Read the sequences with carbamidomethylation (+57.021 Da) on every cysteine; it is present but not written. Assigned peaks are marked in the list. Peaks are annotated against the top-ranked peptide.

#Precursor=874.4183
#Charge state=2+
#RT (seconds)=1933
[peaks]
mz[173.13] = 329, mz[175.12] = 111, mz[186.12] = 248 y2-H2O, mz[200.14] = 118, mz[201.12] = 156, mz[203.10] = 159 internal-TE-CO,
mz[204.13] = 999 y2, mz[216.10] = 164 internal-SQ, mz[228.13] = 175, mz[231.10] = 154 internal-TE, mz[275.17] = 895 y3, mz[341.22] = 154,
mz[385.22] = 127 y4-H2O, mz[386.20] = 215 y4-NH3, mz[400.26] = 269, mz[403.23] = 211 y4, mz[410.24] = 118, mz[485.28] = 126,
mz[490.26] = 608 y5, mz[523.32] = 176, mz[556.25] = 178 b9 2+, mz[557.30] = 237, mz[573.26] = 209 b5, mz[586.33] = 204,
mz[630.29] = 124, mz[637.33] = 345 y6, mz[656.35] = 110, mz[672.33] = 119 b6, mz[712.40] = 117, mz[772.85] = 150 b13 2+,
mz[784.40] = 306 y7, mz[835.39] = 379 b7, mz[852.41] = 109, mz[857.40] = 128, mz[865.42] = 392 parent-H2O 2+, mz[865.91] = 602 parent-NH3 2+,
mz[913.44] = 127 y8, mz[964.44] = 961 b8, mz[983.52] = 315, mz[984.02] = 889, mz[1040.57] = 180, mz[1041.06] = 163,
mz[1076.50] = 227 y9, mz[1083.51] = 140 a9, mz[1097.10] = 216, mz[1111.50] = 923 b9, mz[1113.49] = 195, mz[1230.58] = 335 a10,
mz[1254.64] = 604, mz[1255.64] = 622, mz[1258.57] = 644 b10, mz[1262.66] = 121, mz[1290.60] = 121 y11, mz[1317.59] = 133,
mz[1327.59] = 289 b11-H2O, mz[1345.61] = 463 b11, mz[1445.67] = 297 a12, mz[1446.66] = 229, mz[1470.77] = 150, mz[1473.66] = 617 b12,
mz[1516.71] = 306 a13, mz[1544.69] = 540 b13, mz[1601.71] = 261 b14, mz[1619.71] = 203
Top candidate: ATERDVYEFFSQAGK (99%)
Modified residues: none; Molecular formula: C78H114N20O26; Calculated monoisotopic mass: 1746.8213 Da; Error: +0.4 ppm; Cleavages seen: 11 of 14; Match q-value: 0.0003; Observed mass: 1746.822 Da; Residues the ladder does not order: A1-R4

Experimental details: The biological material was derived from Nicotiana benthamiana. Agroinfiltrated leaves; biotin-labelled proteins enriched on streptavidin beads, or GFP-fusions immunoprecipitated with anti-GFP nanobody beads; on-bead or S-trap trypsin digestion; C18 nanoLC, Q Exactive Plus positive mode, top-10 DDA. Recorded for this sample: material: leaf; treatment: vehicle (DMSO). Proteolytic enzyme: trypsin. Note that fragmentation was by HCD.